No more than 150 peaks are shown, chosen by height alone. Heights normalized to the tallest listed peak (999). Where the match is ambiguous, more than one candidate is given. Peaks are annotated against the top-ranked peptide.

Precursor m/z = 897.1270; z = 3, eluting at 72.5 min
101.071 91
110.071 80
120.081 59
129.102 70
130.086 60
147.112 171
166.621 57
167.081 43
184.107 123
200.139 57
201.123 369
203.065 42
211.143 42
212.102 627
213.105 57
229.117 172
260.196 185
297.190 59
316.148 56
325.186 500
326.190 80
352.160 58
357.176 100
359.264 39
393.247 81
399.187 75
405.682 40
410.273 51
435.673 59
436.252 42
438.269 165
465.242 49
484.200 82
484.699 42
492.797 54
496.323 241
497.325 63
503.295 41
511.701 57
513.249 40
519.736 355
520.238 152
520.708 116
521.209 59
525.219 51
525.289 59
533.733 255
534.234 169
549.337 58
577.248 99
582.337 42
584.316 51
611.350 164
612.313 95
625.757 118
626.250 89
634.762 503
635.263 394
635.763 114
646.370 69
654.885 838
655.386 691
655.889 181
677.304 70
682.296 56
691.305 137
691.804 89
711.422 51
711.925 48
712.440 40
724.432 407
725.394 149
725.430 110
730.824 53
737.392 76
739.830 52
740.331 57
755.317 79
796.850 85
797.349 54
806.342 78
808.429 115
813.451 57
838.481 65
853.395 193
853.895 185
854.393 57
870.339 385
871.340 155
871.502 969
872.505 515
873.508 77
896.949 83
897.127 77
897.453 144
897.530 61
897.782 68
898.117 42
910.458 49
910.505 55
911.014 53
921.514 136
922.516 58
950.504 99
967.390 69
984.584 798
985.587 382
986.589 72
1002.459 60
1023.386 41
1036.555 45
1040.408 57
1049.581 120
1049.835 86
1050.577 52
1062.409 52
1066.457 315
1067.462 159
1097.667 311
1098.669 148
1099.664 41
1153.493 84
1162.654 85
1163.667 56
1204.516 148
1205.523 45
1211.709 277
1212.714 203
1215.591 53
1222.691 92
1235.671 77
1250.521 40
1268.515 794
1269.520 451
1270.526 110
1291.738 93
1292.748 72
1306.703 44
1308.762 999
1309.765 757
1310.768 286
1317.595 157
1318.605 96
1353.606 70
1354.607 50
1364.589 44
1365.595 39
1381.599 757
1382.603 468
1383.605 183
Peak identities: Imm-Q 101.071 | Imm-H 110.071 | Imm-F 120.081 | y1-H2O 129.102 | y1-NH3 130.086 | y1 147.112 | int(PN-CO) 184.107 | a2 201.123 | int(SD) 203.065 | int(LP) 211.143 | int(PN) 212.102 | int(PN) M+1 213.105 | b2 229.117 | y2 260.196 | int(SDL) 316.148 | int(LPN) 325.186 | int(LPN) M+1 326.190 | int(DHV) 352.160 | b3 357.176 | y3 359.264 | int(DPVS) 399.187 | b7^2 435.673 | y7^2 436.252 | int(LPNL) 438.269 | int(LDHV) 465.242 | b8^2 484.200 | b8^2 M+1 484.699 | y8^2 492.797 | y4 496.323 | y4 M+1 497.325 | b9-NH3^2 525.219 | b9^2 533.733 | b9^2 M+1 534.234 | y9^2 549.337 | b10^2 577.248 | y5 611.350 | b11-H2O^2 625.757 | b11-NH3^2 626.250 | b11^2 634.762 | b11^2 M+1 635.263 | b11^2 M+2 635.763 | y11-NH3^2 646.370 | y11^2 654.885 | y11^2 M+1 655.386 | y11^2 M+2 655.889 | b12-H2O^2 682.296 | b12^2 691.305 | b12^2 M+1 691.804 | y12^2 711.422 | y12^2 M+1 711.925 | y6 724.432 | y6 M+1 725.430 | b13-H2O^2 730.824 | b13^2 739.830 | b13^2 M+1 740.331 | b6 755.317 | b14^2 796.850 | b14^2 M+1 797.349 | b7-CH4SO 806.342 | b15^2 853.395 | b15^2 M+1 853.895 | b15^2 M+2 854.393 | b7 870.339 | b7 M+1 871.340 | y7 871.502 | y7 M+1 872.505 | y7 M+2 873.508 | parent^3 897.127 | parent^3 M+1 897.453 | parent^3 M+2 897.782 | parent^3 M+3 898.117 | b8 967.390 | y8 984.584 | y8 M+1 985.587 | y8 M+2 986.589 | b9-CH4SO 1002.459 | y18^2 1036.555 | b9 1066.457 | b9 M+1 1067.462 | y9 1097.667 | y9 M+1 1098.669 | y9 M+2 1099.664 | b10 1153.493 | b11-CH4SO 1204.516 | b11-CH4SO M+1 1205.523 | y10 1211.709 | y10 M+1 1212.714 | b21^2 1215.591 | b11 1268.515 | b11 M+1 1269.520 | b11 M+2 1270.526 | y11-NH3 1291.738 | y11-NH3 M+1 1292.748 | y11 1308.762 | y11 M+1 1309.765 | y11 M+2 1310.768 | b12-CH4SO 1317.595 | b12-CH4SO M+1 1318.605 | a12 1353.606 | a12 M+1 1354.607 | b12 1381.599 | b12 M+1 1382.603 | b12 M+2 1383.605
Best hit: DIQNM(+15.99)HDPVSDLPNLLFLDHVLK
Conf.: almost certain
Modifications: oxidation on M5
Formula: C120H189N31O37S
Theoretical neutral mass: 2688.3581 Da
Matched intensity: 85%
Cleavages seen: 20 of 22
Source protein: Nebulette (NEBL, O76041)
Residues: 272-294
Organism: Homo sapiens

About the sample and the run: Species sampled: Homo sapiens. Conditions of this sample: clinical group: histologically normal; time: fetal; material: heart; extract: SDS-PAGE gel protein fractionation; method: gel fractionation, LTQ Orbitrap Velos; fraction: 05. Digestion was done with trypsin. The fragmentation method was HCD.